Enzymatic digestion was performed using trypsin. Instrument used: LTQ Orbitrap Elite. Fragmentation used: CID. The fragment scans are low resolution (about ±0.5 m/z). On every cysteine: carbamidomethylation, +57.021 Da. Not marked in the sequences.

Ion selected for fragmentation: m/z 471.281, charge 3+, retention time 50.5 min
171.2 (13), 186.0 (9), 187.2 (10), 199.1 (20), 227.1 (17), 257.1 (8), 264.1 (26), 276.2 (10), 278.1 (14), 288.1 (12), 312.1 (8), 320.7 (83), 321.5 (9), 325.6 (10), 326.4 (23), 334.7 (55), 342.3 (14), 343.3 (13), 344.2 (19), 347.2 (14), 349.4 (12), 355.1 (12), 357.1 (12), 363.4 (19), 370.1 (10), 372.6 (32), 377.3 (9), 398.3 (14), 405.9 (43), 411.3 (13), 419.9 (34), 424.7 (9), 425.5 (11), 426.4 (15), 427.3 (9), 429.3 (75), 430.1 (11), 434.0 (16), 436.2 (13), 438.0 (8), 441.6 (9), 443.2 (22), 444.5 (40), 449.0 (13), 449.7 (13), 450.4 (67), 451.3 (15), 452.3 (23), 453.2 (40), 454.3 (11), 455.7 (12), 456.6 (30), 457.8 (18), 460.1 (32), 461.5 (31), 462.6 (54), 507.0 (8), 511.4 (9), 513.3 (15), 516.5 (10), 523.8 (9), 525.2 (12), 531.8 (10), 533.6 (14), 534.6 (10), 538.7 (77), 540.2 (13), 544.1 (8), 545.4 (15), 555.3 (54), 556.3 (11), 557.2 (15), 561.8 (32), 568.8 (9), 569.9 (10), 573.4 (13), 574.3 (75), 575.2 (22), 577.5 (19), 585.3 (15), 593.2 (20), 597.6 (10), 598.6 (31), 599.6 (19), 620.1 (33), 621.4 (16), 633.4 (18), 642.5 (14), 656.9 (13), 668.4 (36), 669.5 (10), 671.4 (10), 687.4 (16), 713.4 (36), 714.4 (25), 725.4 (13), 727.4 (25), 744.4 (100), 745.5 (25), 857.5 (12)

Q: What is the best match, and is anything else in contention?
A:
1) AGKQGLLGINIAEK - 99%

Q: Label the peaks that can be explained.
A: y7 at 744.4 | y8²⁺ at 429.3 | y5 at 574.3 | b7²⁺ at 334.7 | b6 at 555.3 | b7 at 668.4 | b9²⁺ at 419.9 | y4 at 460.1 | y7²⁺ at 372.6 | y7 iso1 at 745.5 | y5 iso1 at 575.2 | b8²⁺ at 363.4 | b13²⁺ or y12-H2O²⁺ at 633.4 | y6 at 687.4 | y3 at 347.2 | y12²⁺ at 642.5 | b8 at 725.4 | y8 at 857.5 | b7 iso1 at 669.5 | y2 at 276.2 | b12²⁺ at 568.8 | b3 at 257.1